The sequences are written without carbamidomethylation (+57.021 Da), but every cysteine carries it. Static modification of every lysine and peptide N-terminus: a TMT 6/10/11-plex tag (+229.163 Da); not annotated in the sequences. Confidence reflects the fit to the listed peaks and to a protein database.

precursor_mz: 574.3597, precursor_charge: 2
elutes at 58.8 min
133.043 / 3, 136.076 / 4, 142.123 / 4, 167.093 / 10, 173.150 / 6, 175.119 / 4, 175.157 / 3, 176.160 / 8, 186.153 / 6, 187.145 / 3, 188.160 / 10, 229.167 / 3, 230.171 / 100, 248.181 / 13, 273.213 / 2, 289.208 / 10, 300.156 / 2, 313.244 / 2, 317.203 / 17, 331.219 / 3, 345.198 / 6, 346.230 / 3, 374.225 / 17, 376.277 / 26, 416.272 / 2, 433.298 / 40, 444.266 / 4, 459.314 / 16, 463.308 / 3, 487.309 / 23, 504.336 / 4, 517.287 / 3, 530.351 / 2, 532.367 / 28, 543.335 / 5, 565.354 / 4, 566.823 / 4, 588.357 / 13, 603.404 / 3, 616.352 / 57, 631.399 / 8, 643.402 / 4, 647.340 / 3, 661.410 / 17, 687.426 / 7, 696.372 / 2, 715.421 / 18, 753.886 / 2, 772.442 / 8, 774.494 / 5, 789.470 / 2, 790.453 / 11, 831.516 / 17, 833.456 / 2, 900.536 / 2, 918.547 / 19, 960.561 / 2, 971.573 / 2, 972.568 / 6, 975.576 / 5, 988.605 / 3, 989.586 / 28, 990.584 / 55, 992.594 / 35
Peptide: SGLEVGK [99%]
Elemental formula: C45[13C]8H92N10[15N]2O15
Calculated mass: 1146.7014 Da
Error: +3.0 ppm
Backbone bonds with an ion: 6 of 6
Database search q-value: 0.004
Protein match: Sodium/potassium-transporting ATPase subunit alpha-3 (Atp1a3, Q6PIC6)
Residues: 265-271
Order taken from the database: none
Peak labels:
y1+	376.277
y2+	433.298
y3+	532.367
y4+	661.410
y5+	774.494
y6+	831.516
b1+	317.203
b2+	374.225
b3+	487.309
b4+	616.352
b5+	715.421
b6+	772.442
y2-NH3+	416.272
y4-H2O+	643.402
a1+	289.208
a2+	346.230
a3+	459.314
a4+	588.357
a5+	687.426
p-H2O++	565.354
int. GLE	300.156
tag ion	230.171

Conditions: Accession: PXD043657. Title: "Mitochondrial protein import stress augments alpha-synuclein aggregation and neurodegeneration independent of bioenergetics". Species of origin: Mus musculus. Recorded for this sample: material: spinal cord, Triton X-100 insoluble fraction; extract: 0.5% Triton X-100 insoluble fraction. Protein cleavage by trypsin. Which instrument? Orbitrap Fusion Lumos.